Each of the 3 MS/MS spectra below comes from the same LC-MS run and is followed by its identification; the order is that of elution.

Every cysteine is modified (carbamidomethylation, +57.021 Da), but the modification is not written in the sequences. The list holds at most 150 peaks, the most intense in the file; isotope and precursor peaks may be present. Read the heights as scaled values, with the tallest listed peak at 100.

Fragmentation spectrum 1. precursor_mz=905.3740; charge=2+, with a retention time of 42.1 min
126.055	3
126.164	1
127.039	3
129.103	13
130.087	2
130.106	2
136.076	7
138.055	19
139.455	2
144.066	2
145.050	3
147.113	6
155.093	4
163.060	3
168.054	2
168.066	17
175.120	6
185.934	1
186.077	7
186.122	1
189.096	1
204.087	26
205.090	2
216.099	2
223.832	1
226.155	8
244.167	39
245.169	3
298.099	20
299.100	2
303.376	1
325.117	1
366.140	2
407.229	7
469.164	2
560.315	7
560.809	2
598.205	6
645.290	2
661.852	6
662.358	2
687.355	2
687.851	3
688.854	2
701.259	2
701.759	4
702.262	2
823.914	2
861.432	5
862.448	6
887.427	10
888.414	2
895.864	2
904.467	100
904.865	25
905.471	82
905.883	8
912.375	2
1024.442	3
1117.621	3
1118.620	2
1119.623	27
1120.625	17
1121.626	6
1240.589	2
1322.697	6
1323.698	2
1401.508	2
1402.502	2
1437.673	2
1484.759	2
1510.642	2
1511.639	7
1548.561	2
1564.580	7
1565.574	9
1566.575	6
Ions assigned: y1 (147.113) | y2 (244.167) | y3 (407.229) | y13 (1510.642) | b2 (298.099) | b4 (469.164) | b5 (598.205) | b12 (1401.508) | b12(2+) (701.259) | b13 (1564.580) | y1-18 (129.103) | y1-17 (130.087) | y2-18 (226.155) | prec-17(2+) (895.864) | immonium Y (136.076) | y1-18 isotope (130.106) | y2 isotope (245.169) | b2 isotope (299.100) | b12(2+) isotope (701.759) | b12(2+) 2nd isotope (702.262) | b12 isotope (1402.502) | y13 isotope (1511.639) | b13 isotope (1565.574) | b13 2nd isotope (1566.575)
Shortlist:
1. HCGNEWGCTNNAYPK isolated at M+2, near certain, 99%
Theoretical neutral mass: 1806.7202 Da
Species: Nematostella vectensis
Order taken from the database: H1-C2, G3-N4, W6-A12

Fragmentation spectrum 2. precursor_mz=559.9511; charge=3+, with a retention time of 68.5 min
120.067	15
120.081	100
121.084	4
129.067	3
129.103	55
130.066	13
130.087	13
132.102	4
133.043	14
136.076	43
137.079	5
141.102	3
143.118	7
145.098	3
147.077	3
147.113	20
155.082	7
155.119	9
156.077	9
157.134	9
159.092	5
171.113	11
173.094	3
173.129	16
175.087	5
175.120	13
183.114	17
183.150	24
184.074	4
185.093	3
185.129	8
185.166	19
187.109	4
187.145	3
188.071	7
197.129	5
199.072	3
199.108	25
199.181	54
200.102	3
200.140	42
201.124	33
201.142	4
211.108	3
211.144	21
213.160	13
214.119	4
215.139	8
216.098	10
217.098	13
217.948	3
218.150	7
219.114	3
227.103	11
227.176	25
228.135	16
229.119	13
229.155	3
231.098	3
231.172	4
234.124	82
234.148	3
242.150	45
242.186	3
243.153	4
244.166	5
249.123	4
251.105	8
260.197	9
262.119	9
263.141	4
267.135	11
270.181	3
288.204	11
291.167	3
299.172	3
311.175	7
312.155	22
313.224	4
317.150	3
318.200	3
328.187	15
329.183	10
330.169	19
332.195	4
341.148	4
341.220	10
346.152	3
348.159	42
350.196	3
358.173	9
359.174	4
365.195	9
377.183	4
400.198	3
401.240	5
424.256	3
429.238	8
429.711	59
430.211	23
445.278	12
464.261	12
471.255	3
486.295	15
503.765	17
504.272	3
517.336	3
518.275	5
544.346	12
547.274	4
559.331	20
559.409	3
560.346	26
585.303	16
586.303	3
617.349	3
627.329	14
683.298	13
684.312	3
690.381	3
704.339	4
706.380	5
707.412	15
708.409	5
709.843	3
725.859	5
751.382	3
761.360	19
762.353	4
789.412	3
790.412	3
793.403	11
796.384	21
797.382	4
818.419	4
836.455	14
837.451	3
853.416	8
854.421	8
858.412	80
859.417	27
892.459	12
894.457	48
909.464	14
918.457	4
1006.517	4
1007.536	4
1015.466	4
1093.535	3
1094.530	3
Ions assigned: y1 (147.113) | y2 (218.150) | y4 (445.278) | y5 (544.346) | y6 (707.412) | y7 (836.455) | y9 (1093.535) | y9(2+) (547.274) | y12(2+) (725.859) | b2 (228.135) | b5 (585.303) | y1-18 (129.103) | y1-17 (130.087) | y2-17 (201.124) | y3-18 (313.224) | y6-17 (690.381) | b2-17 (211.108) | a2 (200.140) | immonium C(cam) (133.043) | immonium Y (136.076) | immonium Y isotope (137.079) | a2 isotope (201.142) | b5 isotope (586.303) | y6 isotope (708.409) | y7 isotope (837.451) | y9 isotope (1094.530)
Shortlist:
1. NIKNDPCEYVNLAK, near certain, 98%
Theoretical neutral mass: 1676.8192 Da
Precursor mass error: +7.3 ppm
Species: Nematostella vectensis
Order taken from the database: N1-I2, K3-D5, P6-C7, N11-L12

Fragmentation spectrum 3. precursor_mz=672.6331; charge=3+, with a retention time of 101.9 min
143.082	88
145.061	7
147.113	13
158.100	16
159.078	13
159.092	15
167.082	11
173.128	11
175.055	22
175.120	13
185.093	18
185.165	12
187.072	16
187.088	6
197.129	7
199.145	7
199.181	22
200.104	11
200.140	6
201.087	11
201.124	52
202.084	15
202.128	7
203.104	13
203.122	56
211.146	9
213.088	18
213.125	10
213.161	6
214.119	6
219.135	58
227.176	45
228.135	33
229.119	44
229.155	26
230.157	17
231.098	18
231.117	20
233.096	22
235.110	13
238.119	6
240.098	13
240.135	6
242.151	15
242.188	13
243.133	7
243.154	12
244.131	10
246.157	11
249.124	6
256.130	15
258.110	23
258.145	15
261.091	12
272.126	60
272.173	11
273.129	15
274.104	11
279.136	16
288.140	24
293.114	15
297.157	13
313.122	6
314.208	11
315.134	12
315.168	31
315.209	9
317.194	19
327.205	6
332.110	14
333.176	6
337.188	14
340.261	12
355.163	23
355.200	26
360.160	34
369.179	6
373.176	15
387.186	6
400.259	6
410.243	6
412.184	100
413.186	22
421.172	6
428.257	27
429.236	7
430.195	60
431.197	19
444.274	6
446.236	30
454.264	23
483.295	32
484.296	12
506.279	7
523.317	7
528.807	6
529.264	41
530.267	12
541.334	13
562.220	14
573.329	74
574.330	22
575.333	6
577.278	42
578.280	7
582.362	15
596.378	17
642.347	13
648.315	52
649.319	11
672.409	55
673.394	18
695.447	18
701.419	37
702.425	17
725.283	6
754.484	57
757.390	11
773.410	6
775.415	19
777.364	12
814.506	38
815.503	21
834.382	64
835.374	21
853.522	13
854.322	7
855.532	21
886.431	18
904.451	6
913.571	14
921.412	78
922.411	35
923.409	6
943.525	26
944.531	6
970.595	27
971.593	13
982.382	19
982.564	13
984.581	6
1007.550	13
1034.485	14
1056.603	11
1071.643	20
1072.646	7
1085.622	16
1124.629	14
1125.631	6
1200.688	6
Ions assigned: y1 (175.120) | y2 (246.157) | y3 (317.194) | y4 (446.236) | y5 (577.278) | y6 (648.315) | y7 (777.364) | y8 (834.382) | y9 (921.412) | b2 (231.117) | b5 (562.220) | b6 (725.283) | b7 (854.322) | b8 (982.382) | a2 (203.122) | y5 isotope (578.280) | y6 isotope (649.319) | y9 isotope (922.411) | y9 2nd isotope (923.409)
Shortlist:
1. MVSDEYEQLSGEAMEAAR, near certain, 99%
Theoretical neutral mass: 2014.8612 Da
Precursor mass error: +8.1 ppm
Species: Nematostella vectensis
Order taken from the database: M1-V2, S3-E5

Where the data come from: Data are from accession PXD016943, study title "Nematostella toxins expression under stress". Sample: Nematostella vectensis. The study asks how abiotic stress affects venom (toxin) production in the sea anemone Nematostella vectensis from populations along a latitudinal cline. For proteomics, female polyps from a Massachusetts and a North Carolina population were exposed to a combined stress (heat, salinity, UV) or kept at control conditions, and their proteomes were compared by label-free quantification, with control and stress samples run in pairs and technical triplicates. Experimental condition: material: whole polyps (3 females pooled); strain: North Carolina population; treatment: control (20 °C, normal conditions). The protease used was trypsin. Spectra from Q Exactive, fragmentation method HCD.